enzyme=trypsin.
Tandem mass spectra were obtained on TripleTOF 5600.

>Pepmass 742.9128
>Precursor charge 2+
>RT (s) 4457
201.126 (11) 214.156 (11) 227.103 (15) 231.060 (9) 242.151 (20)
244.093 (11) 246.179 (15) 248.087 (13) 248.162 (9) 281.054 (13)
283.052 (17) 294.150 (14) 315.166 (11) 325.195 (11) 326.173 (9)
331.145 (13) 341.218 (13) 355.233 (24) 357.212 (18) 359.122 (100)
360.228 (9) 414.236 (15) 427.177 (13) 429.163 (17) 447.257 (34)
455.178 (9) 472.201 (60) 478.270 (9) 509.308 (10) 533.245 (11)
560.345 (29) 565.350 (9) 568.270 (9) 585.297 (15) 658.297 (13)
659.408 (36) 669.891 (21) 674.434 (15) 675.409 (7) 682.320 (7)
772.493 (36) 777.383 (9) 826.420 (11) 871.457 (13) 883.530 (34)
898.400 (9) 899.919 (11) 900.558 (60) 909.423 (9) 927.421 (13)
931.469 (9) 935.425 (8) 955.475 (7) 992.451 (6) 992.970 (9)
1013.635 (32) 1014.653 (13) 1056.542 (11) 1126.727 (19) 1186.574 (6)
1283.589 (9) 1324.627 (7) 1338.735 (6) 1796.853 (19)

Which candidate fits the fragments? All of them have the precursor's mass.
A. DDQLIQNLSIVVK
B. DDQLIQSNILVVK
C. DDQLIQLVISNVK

C, i.e. DDQLIQLVISNVK.

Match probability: 0.90
Peaks accounted for: 201.13 is internal IS, 214.16 is internal QL-CO, 231.06 is b2, 242.15 is internal QL, 244.09 is internal DQ, 246.18 is y2, 315.17 is internal ISN, 341.22 is internal QLV, 355.23 is internal QLI, 359.12 is b3, 360.23 is y3, 414.24 is internal VISN, 447.26 is y4, 455.18 is b4-NH3, 472.20 is b4, 560.35 is y5, 568.27 is b5-NH3, 585.30 is b5, 659.41 is y6, 772.49 is y7, 826.42 is b7, 883.53 is y8-NH3, 900.56 is y8, 1013.64 is y9, 1126.73 is y10, 1338.74 is b12